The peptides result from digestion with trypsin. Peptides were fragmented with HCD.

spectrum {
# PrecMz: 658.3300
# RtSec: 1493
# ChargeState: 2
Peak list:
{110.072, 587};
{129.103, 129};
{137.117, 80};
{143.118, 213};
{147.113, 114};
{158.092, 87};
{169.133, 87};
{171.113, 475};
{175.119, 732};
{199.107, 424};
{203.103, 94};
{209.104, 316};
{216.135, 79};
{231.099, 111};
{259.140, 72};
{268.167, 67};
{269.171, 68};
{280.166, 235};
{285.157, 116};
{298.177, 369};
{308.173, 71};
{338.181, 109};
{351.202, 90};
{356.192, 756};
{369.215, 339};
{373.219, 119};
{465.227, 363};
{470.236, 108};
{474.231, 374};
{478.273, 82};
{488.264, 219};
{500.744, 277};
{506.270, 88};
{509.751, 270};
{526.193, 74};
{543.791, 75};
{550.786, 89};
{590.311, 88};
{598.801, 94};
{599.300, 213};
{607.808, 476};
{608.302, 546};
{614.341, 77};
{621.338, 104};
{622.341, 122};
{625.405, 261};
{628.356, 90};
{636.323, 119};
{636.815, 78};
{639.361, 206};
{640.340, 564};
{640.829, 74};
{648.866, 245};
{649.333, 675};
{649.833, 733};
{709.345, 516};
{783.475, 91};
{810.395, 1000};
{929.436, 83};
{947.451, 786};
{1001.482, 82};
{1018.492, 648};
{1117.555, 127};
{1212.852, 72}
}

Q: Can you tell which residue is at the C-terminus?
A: It is arginine (R).

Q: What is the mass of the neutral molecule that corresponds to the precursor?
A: 1314.645 Da, obtained as 2 × (m/z − 1.00728).

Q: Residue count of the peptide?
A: 13 residues.

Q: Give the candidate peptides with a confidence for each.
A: {"TPVAHTTSATSSR": "99%"}

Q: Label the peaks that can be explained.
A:
110.072 imm. H
158.092 y1-NH3
171.113 a2
175.119 y1
199.107 b2
203.103 internal TT
209.104 internal AH
268.167 internal PVA
280.166 b3-H2O
298.177 b3
308.173 internal VAH
351.202 b4-H2O
369.215 b4
465.227 y9-H2O 2+
474.231 y9 2+
488.264 b5-H2O
500.744 y10-H2O 2+
506.270 b5
509.751 y10 2+
598.801 y12-H2O 2+
599.300 y12-NH3 2+
607.808 y12 2+
608.302 y6
649.333 parent-H2O 2+
649.833 parent-NH3 2+
709.345 y7
810.395 y8
929.436 y9-H2O
947.451 y9
1001.482 y10-NH3
1018.492 y10
1117.555 y11

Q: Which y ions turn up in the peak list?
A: y1, y6, y7, y8, y9, y10, y11 and y12.

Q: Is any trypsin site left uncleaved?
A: It has none.